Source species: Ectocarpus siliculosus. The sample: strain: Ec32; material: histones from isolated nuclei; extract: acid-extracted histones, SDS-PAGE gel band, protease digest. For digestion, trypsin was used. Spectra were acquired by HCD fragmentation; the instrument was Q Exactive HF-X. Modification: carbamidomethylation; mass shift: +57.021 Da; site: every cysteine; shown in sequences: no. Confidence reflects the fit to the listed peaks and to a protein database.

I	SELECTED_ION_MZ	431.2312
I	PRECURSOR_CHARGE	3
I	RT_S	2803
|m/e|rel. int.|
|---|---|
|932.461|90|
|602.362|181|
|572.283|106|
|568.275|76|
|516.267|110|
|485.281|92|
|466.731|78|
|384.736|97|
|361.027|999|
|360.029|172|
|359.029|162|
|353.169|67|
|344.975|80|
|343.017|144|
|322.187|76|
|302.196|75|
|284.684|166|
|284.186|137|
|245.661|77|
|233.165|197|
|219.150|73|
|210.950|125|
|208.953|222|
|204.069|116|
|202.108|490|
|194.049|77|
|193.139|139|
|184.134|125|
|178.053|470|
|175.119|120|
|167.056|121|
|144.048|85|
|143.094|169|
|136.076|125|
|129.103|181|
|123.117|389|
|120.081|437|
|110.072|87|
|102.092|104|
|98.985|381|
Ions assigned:
110.072	H immonium
120.081	F immonium
136.076	Y immonium
175.119	y1
233.165	a2
353.169	y5++
466.731	y8++
516.267	y9++
568.275	y4
932.461	y8
Best candidate: IFVGGLHYETR
Certainty: confident
Elemental formula: C60H90N16O16; Monoisotopic mass: 1290.6721 Da; Mass error: -0.2 ppm; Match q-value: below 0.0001; Protein match: RRM domain-containing protein (Esi_0058_0029, D7G4R7); Species: Ectocarpus siliculosus; Neutral mass: 1290.672 Da; Order taken from the database: I1-F2, G4-L6, Y8-T10